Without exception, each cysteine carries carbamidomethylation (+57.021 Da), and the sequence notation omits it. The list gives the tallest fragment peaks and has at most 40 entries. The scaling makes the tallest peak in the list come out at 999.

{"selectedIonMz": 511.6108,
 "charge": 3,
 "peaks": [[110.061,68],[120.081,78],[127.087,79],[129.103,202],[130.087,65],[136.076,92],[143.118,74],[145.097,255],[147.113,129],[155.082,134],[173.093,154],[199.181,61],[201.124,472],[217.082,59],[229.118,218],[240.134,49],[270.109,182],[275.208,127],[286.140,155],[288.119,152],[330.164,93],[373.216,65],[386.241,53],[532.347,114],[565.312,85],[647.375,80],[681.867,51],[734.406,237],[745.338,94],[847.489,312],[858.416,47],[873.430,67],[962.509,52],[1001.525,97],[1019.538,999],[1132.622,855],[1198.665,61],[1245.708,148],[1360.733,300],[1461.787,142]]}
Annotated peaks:
147.113  y1
275.208  y2
532.347  y4
647.375  y5
734.406  y6
847.489  y7
962.509  y8
1019.538  y9
1132.622  y10
1245.708  y11
1360.733  y12
1461.787  y13
173.093  b2
288.119  b3
129.103  y1-H2O
130.087  y1-NH3
386.241  y3-H2O
1001.525  y9-H2O
155.082  b2-H2O
270.109  b3-H2O
145.097  a2
201.124  int(LS)
217.082  int(TD)
229.118  int(DI)
286.140  int(LGD)
330.164  int(TDI)
Best match: ATDILGDLSDKEKK
ID confidence: 99%
Alternatives: none
Modifications: none | Molecular formula: C65H113N17O25 | Precursor mass error: +0.8 ppm | Backbone bonds with an ion: 12 of 13 | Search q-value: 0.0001 | Precursor neutral mass: 1531.811 Da

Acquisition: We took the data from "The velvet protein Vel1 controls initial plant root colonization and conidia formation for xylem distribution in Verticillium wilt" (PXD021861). Organism(s): Verticillium dahliae JR2. Sample details: strain: JR2; material: mycelium; medium: potato dextrose medium; time: 72 h growth; extract: GFP-Trap affinity pull-down. The digestion used trypsin. The instrument used was Q Exactive HF. Note that fragments of known charge are reported as if singly charged.